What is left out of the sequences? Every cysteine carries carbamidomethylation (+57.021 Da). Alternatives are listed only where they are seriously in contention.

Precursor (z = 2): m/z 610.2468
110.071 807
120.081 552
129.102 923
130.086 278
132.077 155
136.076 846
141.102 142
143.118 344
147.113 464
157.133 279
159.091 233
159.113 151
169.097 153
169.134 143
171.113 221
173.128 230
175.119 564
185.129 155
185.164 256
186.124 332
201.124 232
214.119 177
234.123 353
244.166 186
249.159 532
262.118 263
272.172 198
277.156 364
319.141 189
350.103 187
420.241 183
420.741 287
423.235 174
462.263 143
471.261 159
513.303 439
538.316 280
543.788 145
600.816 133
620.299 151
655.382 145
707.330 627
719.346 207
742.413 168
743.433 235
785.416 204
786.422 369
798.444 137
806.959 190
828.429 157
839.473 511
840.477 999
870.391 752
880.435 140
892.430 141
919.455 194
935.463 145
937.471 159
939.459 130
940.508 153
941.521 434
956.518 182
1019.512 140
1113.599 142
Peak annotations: imm(Y) (136.076), imm(W) (159.091), y1 (175.119), b3 (350.103), y4 (620.299), y5 (707.330), y6 (870.391)
Ranking:
#1 DSM[+15.9949]YSQMWR	secure, 99%
Formula: C51H74N14O17S2
Calculated mass: 1218.4798 Da
Precursor mass error: -0.6 ppm
Order taken from the database: D1-M3, Q6-W8

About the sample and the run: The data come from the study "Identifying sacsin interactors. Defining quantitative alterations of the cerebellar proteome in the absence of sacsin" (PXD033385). Species in the dataset: Homo sapiens and Mus musculus. The sample was digested using trypsin. Fragmentation was carried out by HCD.